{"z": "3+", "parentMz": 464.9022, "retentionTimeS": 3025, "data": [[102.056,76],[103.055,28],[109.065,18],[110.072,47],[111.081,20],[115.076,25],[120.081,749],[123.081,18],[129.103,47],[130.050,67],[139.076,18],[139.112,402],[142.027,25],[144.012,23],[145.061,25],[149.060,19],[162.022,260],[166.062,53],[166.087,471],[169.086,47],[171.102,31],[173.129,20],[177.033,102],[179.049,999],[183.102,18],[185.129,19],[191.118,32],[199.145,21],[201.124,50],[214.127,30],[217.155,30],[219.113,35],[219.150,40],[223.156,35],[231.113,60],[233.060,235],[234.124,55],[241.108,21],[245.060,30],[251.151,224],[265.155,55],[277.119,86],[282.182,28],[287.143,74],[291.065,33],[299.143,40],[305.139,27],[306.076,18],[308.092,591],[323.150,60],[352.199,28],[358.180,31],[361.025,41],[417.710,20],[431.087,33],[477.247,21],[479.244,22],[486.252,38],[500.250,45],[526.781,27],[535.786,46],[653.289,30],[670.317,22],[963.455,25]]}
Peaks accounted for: 102.056 immonium E; 110.072 immonium H; 120.081 immonium F; 166.087 y1; 223.156 a2; 251.151 b2; 277.119 y2-H2O; 352.199 b3; 417.710 b8-H2O 2+; 500.250 b9 2+; 653.289 b6
Peptide candidates:
* LHTEGDKAFVEF, 0.90
Mods: none; Intensity explained: 30%; Bond coverage: 5 of 11; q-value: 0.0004; Source protein: Complement component 1 Q subcomponent-binding protein, mitochondrial (C1qbp, O35658); Location: 71-82; Observed mass: 1391.685 Da

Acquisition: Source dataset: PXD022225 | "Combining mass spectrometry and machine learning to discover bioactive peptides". Source organism: Mus musculus. The peptides went into the measurement without being digested by a protease. Fragmented using HCD.